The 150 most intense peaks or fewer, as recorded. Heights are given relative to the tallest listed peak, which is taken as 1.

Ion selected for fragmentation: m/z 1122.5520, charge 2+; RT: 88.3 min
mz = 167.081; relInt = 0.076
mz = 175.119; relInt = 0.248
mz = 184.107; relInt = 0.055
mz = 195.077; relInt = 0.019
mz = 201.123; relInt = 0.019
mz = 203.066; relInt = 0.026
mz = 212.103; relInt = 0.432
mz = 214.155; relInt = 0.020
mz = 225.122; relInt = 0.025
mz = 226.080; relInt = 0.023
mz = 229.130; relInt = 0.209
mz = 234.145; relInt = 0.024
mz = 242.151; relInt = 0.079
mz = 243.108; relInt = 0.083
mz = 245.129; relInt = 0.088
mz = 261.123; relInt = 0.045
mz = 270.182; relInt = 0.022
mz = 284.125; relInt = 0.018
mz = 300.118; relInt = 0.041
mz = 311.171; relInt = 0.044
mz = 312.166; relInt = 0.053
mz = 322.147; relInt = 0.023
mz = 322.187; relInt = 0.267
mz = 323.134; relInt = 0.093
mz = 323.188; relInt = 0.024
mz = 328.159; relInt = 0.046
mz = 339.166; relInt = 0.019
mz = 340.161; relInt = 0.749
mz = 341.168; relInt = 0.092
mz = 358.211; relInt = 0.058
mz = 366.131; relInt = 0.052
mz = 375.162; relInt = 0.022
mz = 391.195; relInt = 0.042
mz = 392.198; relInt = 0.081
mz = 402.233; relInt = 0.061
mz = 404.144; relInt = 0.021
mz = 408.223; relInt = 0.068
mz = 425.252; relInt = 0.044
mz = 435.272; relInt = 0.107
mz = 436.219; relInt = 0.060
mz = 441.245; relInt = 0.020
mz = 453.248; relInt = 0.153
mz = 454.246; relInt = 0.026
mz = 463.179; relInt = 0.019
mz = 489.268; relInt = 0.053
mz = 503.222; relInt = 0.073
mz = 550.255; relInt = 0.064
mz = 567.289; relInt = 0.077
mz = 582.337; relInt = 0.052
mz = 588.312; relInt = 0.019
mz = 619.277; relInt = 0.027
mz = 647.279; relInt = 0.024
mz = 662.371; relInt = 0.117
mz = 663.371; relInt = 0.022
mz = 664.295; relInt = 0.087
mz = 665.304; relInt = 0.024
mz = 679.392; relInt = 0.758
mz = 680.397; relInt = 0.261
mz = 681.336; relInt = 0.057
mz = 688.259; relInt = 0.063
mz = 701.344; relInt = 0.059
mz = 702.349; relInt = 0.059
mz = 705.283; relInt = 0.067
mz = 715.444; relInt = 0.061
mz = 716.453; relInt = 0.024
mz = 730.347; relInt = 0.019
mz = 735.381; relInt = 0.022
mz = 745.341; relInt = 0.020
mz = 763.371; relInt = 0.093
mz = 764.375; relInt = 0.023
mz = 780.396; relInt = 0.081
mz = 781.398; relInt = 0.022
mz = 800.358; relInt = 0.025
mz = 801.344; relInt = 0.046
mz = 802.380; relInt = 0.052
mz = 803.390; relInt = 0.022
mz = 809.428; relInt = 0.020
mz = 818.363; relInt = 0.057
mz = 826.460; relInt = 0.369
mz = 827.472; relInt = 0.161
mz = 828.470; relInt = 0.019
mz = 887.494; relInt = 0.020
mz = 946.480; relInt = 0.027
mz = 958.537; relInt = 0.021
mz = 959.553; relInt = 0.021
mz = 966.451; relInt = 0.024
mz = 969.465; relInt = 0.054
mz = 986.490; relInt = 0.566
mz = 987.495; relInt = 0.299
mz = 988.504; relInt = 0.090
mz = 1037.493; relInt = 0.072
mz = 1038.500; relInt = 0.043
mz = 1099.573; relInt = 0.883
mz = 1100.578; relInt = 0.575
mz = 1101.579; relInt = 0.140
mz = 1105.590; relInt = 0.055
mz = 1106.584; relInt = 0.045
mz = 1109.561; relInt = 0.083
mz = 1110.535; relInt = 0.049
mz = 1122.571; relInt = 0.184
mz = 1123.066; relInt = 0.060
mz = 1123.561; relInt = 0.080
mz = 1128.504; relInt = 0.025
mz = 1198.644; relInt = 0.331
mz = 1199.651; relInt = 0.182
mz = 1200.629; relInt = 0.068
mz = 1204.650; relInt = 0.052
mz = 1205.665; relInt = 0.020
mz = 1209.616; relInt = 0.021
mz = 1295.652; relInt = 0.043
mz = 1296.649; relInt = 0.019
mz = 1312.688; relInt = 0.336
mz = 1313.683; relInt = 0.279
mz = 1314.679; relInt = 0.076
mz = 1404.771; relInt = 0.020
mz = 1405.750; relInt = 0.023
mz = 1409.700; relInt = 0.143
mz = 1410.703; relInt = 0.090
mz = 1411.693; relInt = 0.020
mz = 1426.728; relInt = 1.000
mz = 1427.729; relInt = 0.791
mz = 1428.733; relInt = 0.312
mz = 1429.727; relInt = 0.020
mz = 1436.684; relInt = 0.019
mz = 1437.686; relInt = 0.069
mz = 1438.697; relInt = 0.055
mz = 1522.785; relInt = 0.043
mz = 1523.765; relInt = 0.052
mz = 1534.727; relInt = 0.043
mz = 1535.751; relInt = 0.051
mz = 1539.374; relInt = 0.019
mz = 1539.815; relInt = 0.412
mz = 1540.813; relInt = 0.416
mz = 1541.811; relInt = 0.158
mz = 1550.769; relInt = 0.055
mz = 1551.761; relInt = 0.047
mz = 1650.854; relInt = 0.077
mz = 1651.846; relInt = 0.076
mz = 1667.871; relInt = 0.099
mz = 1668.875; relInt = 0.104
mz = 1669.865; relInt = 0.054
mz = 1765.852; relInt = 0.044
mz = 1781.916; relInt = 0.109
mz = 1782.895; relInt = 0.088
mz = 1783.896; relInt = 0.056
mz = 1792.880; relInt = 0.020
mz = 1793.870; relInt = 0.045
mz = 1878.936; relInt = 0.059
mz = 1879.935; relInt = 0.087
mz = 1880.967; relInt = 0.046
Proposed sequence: SDYPNQVNNVLC[+71.0371]FPFIFR
P(correct): 50%
Other candidates: SDYPNQVNNLVC[+71.0371]FPFIFR (confidence 15%)
The order of two neighbouring residues is in doubt.
Annotation (top candidate): 679.392: y5, 340.161: PNQ internal, 1540.813: y12 13C, 1539.815: y12, 826.460: y6, 322.187: y2, 680.397: y5 13C, 175.119: y1, 1541.811: y12 13C2, 662.371: y5-NH3, 1781.916: y14, 435.272: y3, 1668.875: y13 13C, 1667.871: y13, 341.168: PNQ internal 13C, 392.198: FPF internal, 1650.854: y13-NH3, 1651.846: y13-NH3 13C, 503.222: YPNQ internal, 705.283: b6, 688.259: b6-NH3, 358.211: PFI internal, 1669.865: y13 13C2, 582.337: y4, 366.131: b3, 328.159: VNN internal, 1522.785: y12-NH3, 203.066: b2, 323.188: y2 13C, 663.371: y5-NH3 13C, 809.428: y6-NH3, 441.245: NNVL internal, 463.179: b4

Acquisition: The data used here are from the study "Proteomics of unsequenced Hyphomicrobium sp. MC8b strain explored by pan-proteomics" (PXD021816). organism=Hyphomicrobium sp. MC8b. Sample details: strain: MC8b; material: cells; medium: mineral minimal medium; time: exponential phase; genome: PRJEB40967. The peptides result from digestion with trypsin. Which instrument? Q Exactive HF.